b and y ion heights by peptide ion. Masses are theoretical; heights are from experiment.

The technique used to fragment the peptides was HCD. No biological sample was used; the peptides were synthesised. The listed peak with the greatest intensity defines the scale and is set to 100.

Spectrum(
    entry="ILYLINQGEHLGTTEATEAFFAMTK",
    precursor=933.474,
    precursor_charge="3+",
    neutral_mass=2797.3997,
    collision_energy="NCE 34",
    MZ=[227.175,147.113,390.239,815.412,744.375,248.160,450.238,1504.699,597.307,1045.502,379.201,1044.572,1116.539,503.323,591.319,1205.091,1092.007,1286.623,623.295],
    h=[100,63,60,47,43,39,39,27,27,27,26,24,20,20,18,16,15,14,11],
    ion=["b2","y1","b3","y7","y6","y2","y4","y14","y5","y9","y3","b9","y10","b4","b10^2","y22^2","y20^2","y23^2","y11^2"]
)

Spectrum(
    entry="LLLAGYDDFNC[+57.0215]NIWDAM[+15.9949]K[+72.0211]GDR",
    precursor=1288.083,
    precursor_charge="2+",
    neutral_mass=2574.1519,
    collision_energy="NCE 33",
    MZ=[227.175,175.119,1066.462,547.283,340.259,347.167,765.356,880.383,694.319,1293.589,1179.546],
    h=[100,54,50,43,36,33,29,21,17,15,10],
    ion=["b2","y1","y8","y4","b3","y3","y6","y7","y5","y10","y9"]
)

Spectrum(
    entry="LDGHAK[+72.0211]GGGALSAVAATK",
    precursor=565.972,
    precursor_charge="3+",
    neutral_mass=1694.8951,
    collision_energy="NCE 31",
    MZ=[147.113,647.372,229.118,775.402,936.453,286.140,489.303,760.456,376.190,212.103,390.235,865.416,568.788,494.236,694.352,248.160,560.340,433.212,404.701,319.198,468.730,791.913,324.190,705.889,245.155,380.732,653.841,416.250],
    h=[100,55,44,26,24,18,17,17,15,15,12,11,11,9,8,8,7,7,6,6,5,5,5,5,4,3,1,1],
    ion=["y1","y7","b2","b17^2","b10","b3","y5","y8","b7^2","b4^2","y4","b9","b12^2","b5","b6","y2","y6","b9^2","b8^2","y3","b10^2","y17^2","y7^2","y15^2","y5^2","y8^2","b14^2","y9^2"]
)

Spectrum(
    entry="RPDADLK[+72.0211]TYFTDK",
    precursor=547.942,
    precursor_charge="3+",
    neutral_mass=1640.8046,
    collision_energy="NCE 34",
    MZ=[555.252,774.367,510.256,668.336,363.187,673.319,262.140,147.113,369.188,868.452,974.483,544.287,440.225,254.161,485.254,434.730,969.500,487.745,1132.563,278.130,337.163,1087.567],
    h=[100,74,46,40,39,34,24,18,17,15,10,9,8,8,5,4,4,2,1,1,1,1],
    ion=["b5","y6","y4","b6","y3","y5","y2","y1","b3","b7","y7","y8^2","b4","b2","b8^2","b7^2","b8","y7^2","b9","b5^2","y5^2","y8"]
)

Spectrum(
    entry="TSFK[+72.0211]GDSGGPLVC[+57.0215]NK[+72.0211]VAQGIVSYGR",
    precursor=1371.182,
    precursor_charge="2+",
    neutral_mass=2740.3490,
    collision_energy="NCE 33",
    MZ=[950.505,482.236,751.410,581.304,1049.574,879.468,232.140,1363.733,395.204,1249.690,175.119,1889.990,694.388,1947.012,536.271,1119.532,708.320,1218.600,909.395,189.087,336.155],
    h=[100,77,58,54,40,36,26,22,21,20,18,17,10,8,6,5,4,3,3,3,2],
    ion=["y9","y4","y7","y5","y10","y8","y2","y12","y3","y11","y1","y17","y6","y18","b4","b11","b6","b12","b9","b2","b3"]
)

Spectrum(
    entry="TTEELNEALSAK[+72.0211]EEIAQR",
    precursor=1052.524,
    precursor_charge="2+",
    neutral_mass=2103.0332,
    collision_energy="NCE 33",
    MZ=[1103.569,1287.690,1216.653,1016.537,1530.776,175.119,745.384,945.500,1416.733,616.341,374.215,461.188,487.299,203.103],
    h=[100,62,51,45,43,39,34,28,17,17,16,15,11,9],
    ion=["y9","y11","y10","y8","y13","y1","y6","y7","y12","y5","y3","b4","y4","b2"]
)

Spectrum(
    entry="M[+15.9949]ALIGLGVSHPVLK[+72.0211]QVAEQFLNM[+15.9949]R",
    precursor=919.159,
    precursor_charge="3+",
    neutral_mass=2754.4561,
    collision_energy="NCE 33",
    MZ=[332.164,219.080,1024.488,1156.115,1212.657,1760.936,953.451,1251.615,436.197,1071.062,824.408,175.119,1123.556,502.269,445.248,696.350,1451.731,549.281,1564.815,993.017,1127.604,322.154,615.353,949.501,1304.718,1304.740,1504.856,1269.199,995.534,672.375,880.972,726.369,816.961],
    h=[100,70,22,21,17,16,11,11,10,10,9,9,8,7,7,7,6,6,5,4,3,3,3,3,3,3,3,2,2,1,1,1,1],
    ion=["b3","b2","y8","y20^2","y21^2","y14","y7","y10","y3","y18^2","y6","y1","y9","b5","b4","y5","y11","y4","y12","y16^2","y19^2","y2","b6","y15^2","y23^2","b13","b14","y22^2","b10","b7","y14^2","y11^2","b15^2"]
)

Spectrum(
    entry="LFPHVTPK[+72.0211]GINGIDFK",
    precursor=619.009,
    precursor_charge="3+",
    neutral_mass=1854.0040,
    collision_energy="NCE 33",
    MZ=[693.357,294.181,863.462,695.388,409.208,579.314,1160.631,147.113,1049.578,594.340,580.819,1261.679,261.160,806.441,1360.747,797.933,495.271,1063.578,1162.662,992.556,525.293,522.292,532.293,749.407,205.108,792.440,496.782,396.724,347.182],
    h=[100,89,82,50,46,43,40,35,34,28,26,26,23,18,16,13,12,12,11,9,8,8,7,5,4,4,3,2,1],
    ion=["y6","y2","y8","b6","y3","y5","y10","y1","b9","b5","y10^2","y11","b2","y7","y12","y14^2","b4","y9","b10","b8","b9^2","y4","y9^2","y13^2","y3^2","b7","b8^2","b7^2","y6^2"]
)

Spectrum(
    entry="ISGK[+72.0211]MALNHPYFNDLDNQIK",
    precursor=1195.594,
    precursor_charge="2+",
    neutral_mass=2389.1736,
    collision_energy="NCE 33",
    MZ=[1366.664,1024.524,502.298,660.339,458.261,147.113,730.409,1106.548,1617.766,589.301,1888.890,260.197,617.325,959.479,1284.641,773.423,201.123,258.145,1503.723,1660.779,1269.611,1730.850,887.466,845.436],
    h=[100,38,38,30,25,22,21,20,17,16,15,15,15,15,13,12,12,12,12,11,10,9,9,8],
    ion=["y11","b9","y4","b6","b4","y1","y6","y9","y13","b5","b16","y2","y5","y8","b11","b7","b2","b3","y12","b14","y10","y14","b8","y7"]
)

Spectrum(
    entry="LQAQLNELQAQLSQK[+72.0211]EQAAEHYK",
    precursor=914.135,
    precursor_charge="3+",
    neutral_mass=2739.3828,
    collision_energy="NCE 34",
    MZ=[242.150,313.187,1390.660,975.453,1175.569,441.246,718.352,447.235,647.315,1503.744,797.415,1702.839,846.410,310.176,147.113,576.278,1303.628,1631.802,1109.595,554.330],
    h=[100,40,38,32,27,26,24,24,23,19,17,17,16,13,13,10,9,8,7,5],
    ion=["b2","b3","y11","y8","y9","b4","y6","y3","y5","y12","b7","y14","y7","y2","y1","y4","y10","y13","b10","b5"]
)

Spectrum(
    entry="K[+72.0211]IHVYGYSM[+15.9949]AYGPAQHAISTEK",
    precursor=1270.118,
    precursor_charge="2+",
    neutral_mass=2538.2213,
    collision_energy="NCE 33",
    MZ=[451.266,550.335,464.235,933.483,713.398,785.415,1081.564,1197.065,1138.585,1082.020,577.319],
    h=[100,27,19,18,16,13,13,11,11,10,9],
    ion=["b3","b4","y4","b7","b5","y7","y10","b21^2","y11","b19^2","y5"]
)

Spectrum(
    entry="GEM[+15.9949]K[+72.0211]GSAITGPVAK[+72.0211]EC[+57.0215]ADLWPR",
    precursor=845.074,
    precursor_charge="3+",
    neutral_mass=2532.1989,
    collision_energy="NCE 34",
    MZ=[272.172,175.119,458.251,571.335,686.362,1100.557,757.399],
    h=[100,92,30,21,17,15,12],
    ion=["y2","y1","y3","y4","y5","y19^2","y6"]
)

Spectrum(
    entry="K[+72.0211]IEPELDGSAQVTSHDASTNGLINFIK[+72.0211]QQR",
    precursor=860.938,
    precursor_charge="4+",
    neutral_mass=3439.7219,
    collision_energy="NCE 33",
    MZ=[1005.548,631.352,744.436,443.250,891.505,314.207,1118.632,431.236,175.119,1105.514,303.178,737.345,897.456,372.722,1112.547,446.256,669.345,1041.510,782.429,969.458,1240.606,925.942,521.259,1162.056,316.180,670.341,1288.737,1077.003,1089.544,890.423,449.232,559.819,503.277,391.718],
    h=[100,67,55,39,38,34,32,28,20,16,12,10,6,5,5,5,4,4,4,4,4,4,3,3,3,2,2,2,2,2,1,1,1,1],
    ion=["y7","y4","y5","b3","y6","b2","y8","y3","y1","b21^2","y2","b21^3","b7","y5^2","b10","y6^2","b5","b9","b6","b18^2","b11","b17^2","b9^2","b22^2","y4^2","b12^2","y10","b20^2","b29^3","b16^2","b7^2","y8^2","y7^2","b6^2"]
)